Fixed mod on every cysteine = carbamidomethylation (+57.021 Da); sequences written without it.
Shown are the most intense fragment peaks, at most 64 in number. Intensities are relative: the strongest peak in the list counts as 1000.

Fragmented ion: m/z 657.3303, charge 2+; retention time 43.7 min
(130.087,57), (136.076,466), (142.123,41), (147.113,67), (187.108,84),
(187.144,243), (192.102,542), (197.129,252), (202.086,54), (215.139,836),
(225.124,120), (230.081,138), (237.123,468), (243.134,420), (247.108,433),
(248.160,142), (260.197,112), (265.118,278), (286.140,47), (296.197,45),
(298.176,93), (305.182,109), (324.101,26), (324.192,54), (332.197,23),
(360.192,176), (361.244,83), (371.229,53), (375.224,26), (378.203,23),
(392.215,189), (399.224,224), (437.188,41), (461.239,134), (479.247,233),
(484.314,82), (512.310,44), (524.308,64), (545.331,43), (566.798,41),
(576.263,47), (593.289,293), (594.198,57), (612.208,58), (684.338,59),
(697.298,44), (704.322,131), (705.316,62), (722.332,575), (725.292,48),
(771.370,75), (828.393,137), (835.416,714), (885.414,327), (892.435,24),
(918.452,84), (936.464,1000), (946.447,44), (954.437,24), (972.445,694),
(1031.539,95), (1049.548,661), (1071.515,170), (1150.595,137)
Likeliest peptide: YTLTLENSSGTK - 0.99
Mods: none | Calculated mass: 1312.6511 Da | Intensity explained: 69% | Order not shown by the fragments: none
Ion assignments:
- 936.464: y9
- 215.139: int TL
- 835.416: b7
- 1049.548: y10
- 722.332: y7
- 237.123: a2
- 136.076: immonium Y
- 247.108: b2-H2O
- 243.134: int LE
- 593.289: y6
- 265.118: b2
- 197.129: int TL-H2O
- 187.144: int TL-CO
- 479.247: b4
- 392.215: y4
- 360.192: b3-H2O
- 248.160: y2
- 1150.595: y11
- 461.239: b4-H2O
- 704.322: y7-H2O
- 225.124: int LE-H2O
- 305.182: y3
- 1031.539: y10-H2O
- 918.452: y9-H2O
- 147.113: y1
- 130.087: y1-NH3
- 576.263: y6-NH3
- 566.798: y11-H2O++
- 378.203: b3

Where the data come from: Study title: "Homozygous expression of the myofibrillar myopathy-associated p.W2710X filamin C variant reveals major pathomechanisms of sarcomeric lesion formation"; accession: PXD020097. The sample comes from Mus musculus. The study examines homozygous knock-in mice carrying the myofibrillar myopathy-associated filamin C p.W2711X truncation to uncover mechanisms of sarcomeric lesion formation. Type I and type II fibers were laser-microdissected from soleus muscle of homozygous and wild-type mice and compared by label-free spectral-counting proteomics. Recorded for this sample: material: soleus muscle fiber sarcoplasm, laser-microdissected; extract: tryptic digest. Enzymatic digestion was performed using trypsin. What were the spectra measured on? Q Exactive.